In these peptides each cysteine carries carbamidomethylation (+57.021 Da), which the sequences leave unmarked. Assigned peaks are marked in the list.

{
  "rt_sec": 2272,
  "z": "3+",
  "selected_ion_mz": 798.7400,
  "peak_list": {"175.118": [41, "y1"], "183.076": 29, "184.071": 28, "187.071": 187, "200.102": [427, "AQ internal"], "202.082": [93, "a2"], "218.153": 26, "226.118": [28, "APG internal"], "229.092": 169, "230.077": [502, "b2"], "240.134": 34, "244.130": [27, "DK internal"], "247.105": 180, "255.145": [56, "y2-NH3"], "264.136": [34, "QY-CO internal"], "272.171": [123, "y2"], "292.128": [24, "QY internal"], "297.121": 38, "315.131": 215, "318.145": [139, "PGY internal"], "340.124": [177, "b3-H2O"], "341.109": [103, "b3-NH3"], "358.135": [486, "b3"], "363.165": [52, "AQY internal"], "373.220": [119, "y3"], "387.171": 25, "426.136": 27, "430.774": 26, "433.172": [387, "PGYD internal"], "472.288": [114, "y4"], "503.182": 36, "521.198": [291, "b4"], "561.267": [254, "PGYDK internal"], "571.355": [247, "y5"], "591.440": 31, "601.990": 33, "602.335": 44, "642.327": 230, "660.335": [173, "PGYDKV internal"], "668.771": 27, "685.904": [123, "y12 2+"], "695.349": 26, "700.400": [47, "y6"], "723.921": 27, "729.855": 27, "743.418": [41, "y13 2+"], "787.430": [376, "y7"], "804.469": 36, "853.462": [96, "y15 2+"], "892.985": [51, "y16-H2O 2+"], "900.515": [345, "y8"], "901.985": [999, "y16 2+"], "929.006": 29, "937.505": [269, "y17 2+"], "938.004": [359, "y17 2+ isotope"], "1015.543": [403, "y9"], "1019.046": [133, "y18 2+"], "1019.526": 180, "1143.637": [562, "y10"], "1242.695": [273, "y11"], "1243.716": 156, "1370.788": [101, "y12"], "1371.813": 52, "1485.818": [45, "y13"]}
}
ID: [+43.0058]-DAQYAPGYDKVKDISEVVTPR (99%)
Monoisotopic mass: 2393.1863 Da
Precursor mass error: +5.0 ppm
Intensity explained: 81%
Bonds covered: 18 of 20
Measured neutral mass: 2393.198 Da
Stretches of unproven order: D1-A2, G7-Y8

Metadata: The sample was sourced from Homo sapiens. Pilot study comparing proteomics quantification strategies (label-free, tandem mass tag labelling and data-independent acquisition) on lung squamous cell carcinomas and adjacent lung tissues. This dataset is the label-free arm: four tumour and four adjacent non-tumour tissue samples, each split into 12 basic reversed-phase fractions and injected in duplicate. Conditions of this sample: material: lung tissue; clinical group: adjacent non-tumor lung; method: label-free LC-MS/MS, Q Exactive, basic reversed-phase fractionation; fraction: bRPLC fraction 09. The digesting enzyme was trypsin. Peptides were fragmented with HCD.